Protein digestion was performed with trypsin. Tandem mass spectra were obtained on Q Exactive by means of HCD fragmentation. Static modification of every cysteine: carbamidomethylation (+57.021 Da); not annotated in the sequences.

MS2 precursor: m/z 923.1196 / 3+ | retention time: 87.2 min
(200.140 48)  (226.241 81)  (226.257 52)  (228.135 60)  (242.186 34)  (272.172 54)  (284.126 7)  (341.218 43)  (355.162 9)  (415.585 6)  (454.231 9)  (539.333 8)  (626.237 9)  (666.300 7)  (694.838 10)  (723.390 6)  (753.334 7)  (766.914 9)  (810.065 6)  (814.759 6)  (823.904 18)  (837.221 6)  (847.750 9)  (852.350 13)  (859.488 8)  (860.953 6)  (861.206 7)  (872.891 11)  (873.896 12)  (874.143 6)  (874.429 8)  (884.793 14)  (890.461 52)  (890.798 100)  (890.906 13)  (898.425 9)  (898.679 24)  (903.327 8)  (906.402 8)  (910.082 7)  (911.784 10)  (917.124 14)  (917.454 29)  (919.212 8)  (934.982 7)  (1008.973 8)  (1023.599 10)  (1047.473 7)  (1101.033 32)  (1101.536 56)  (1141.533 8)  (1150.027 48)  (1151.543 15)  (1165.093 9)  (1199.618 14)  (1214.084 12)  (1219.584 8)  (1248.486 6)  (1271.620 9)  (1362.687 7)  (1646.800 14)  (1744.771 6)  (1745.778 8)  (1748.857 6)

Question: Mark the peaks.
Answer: [(272.17, "y2"), (666.30, "y5"), (753.33, "y6"), (1047.47, "y8"), (1744.77, "y15"), (872.89, "y15 2+"), (1150.03, "y21 2+"), (1214.08, "y22 2+"), (228.14, "b2"), (341.22, "b3"), (1023.60, "b10"), (723.39, "b14 2+"), (766.91, "b15 2+"), (860.95, "b17 2+"), (1165.09, "b22 2+"), (1646.80, "y15-H3PO4"), (823.90, "y15-H3PO4 2+"), (874.43, "y16-H3PO4 2+"), (1101.03, "y21-H3PO4 2+"), (1141.53, "y21-NH3 2+"), (1199.62, "b23-H3PO4 2+"), (200.14, "a2"), (890.46, "p-H3PO4 3+"), (917.12, "p-H2O 3+"), (917.45, "p-NH3 3+"), (242.19, "int(LK)"), (284.13, "int(PAD)"), (355.16, "int(PADA)"), (454.23, "int(PADAV)"), (890.80, "p-H3PO4 3+ iso1"), (1101.54, "y21-H3PO4 2+ iso1"), (1745.78, "y15 iso1")]

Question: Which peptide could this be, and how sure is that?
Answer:
1. NILKPADAVTPSTHSSTFFSVQS[Phospho]PR	95%